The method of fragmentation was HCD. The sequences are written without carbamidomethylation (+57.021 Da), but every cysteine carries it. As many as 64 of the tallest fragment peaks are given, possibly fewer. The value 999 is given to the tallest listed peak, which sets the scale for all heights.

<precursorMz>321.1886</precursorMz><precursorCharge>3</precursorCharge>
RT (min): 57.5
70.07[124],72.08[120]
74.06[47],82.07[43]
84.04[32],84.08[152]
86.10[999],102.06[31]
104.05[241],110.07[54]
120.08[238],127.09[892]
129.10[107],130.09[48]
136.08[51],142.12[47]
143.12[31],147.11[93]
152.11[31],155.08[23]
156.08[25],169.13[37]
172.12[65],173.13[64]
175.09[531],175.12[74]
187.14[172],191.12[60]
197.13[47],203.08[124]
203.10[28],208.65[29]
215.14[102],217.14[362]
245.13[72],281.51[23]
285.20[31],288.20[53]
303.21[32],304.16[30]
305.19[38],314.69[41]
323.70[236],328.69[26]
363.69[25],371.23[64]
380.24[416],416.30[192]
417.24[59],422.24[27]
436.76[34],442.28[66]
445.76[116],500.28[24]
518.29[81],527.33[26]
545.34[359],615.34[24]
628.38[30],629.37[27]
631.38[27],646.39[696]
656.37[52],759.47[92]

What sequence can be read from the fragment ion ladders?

Since the precursor at m/z 321.1886 has charge 3+, its neutral mass is 960.544 Da.

Stepping through the y ions from the C-terminus, beginning from water plus a proton (19.018):
y1 147.11: +128.09 = K
y2 303.21: +156.10 = R
y3 416.30: +113.09 = L/I
y4 545.34: +129.04 = E
y5 646.39: +101.05 = T
y6 759.47: +113.08 = L/I
Last y ion to whole peptide (MH+): 202.08 = a gap that fits A + M, or T + T (order open)

Together the steps give {202.08}LTELRK, with each open stretch written as its mass. Each L may be isoleucine.

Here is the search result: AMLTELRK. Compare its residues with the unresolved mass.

AM weighs 202.078, for the gap of 202.08.
Total: 960.543 Da calculated, 960.544 Da from the precursor.

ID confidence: almost certain
Peak labels: 74.06 y1^2, 84.04 immonium E-18, 84.08 immonium K-17, 86.10 immonium L/I, 102.06 immonium E, 104.05 immonium M, 129.10 y1-18, 130.09 y1-17, 147.11 y1, 175.09 a2, 187.14 internal LT-28, 197.13 internal LT-18, 203.08 b2, 208.65 y3^2, 215.14 internal LT, 217.14 internal ML-28, 245.13 internal ML, 285.20 y2-18, 303.21 y2, 314.69 y5-18^2, 323.70 y5^2, 371.23 y6-18^2, 380.24 y6^2, 416.30 y3, 436.76 y7-18^2, 445.76 y7^2, 500.28 internal TELR, 527.33 y4-18, 545.34 y4, 628.38 y5-18, 629.37 y5-17, 646.39 y5, 759.47 y6